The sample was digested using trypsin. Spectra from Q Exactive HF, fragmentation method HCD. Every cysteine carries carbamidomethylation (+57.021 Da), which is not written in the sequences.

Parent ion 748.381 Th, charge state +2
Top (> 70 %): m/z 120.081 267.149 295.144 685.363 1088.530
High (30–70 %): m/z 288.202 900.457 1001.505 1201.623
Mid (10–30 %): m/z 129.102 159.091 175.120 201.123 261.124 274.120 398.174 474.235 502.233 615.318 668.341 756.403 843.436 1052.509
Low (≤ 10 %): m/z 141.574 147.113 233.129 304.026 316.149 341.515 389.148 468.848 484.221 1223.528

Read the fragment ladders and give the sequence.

For precursor m/z 748.381 and charge 2+: neutral mass 1494.747 Da.

y series, read from the C-terminus, starting from water plus a proton (19.018):
y1 175.120: +156.102 = R
y2 288.202: +113.082 = L/I
y? 685.363: +397.161 = an unread stretch
y? 756.403: +71.040 = A
y? 843.436: +87.033 = S
y? 900.457: +57.021 = G
y? 1001.505: +101.048 = T
y? 1088.530: +87.025 = S
y? 1201.623: +113.093 = L/I
What remains between the final y ion and the whole peptide (MH+)? 294.13 = maybe F + F

So far the sequence reads (294.13 Da)LSTGSA(397.161 Da)LR, with masses in place of the unread parts. Any L could be I.

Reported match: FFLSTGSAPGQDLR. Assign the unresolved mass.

FF accounts for the 294.13 gap (calc. 294.137).
PGQD accounts for the 397.161 gap (calc. 397.160).
Whole peptide: calculated 1494.747 Da, measured 1494.747.

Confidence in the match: near certain
Identified fragments: 120.08 (imm. F) | 175.12 (y1+) | 201.12 (internal-LS) | 267.15 (a2+) | 288.20 (y2+) | 295.14 (b2+) | 668.34 (y6-NH3+) | 685.36 (y6+) | 756.40 (y7+) | 843.44 (y8+) | 900.46 (y9+) | 1001.51 (y10+) | 1088.53 (y11+) | 1201.62 (y12+)